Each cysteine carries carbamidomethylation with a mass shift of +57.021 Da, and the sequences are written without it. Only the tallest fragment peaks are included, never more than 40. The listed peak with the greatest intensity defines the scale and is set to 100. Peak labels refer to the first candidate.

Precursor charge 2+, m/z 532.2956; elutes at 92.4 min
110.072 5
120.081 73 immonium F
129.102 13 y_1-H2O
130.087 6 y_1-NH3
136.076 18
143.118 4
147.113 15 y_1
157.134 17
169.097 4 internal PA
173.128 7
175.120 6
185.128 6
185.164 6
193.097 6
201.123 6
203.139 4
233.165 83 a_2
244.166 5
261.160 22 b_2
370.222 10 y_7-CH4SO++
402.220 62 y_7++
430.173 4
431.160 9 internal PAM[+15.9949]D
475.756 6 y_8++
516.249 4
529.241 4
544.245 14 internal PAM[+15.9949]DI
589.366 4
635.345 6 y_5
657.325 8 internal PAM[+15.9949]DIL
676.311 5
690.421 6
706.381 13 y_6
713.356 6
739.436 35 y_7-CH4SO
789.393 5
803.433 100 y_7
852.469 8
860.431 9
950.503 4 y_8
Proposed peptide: IFPAM[+15.9949]DILK
Estimated confidence: 99%
PTMs: oxidation on M5; Elemental formula: C50H82N10O13S; Calculated mass: 1062.5784 Da; Share of listed intensity explained: 77%; Bond coverage: 5 of 8; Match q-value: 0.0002; Order taken from the database: M5-L8

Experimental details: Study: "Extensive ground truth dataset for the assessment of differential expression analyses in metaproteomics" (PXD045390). The digesting enzyme was trypsin. The mass spectrometer used was Orbitrap Exploris 480, with HCD as the fragmentation method.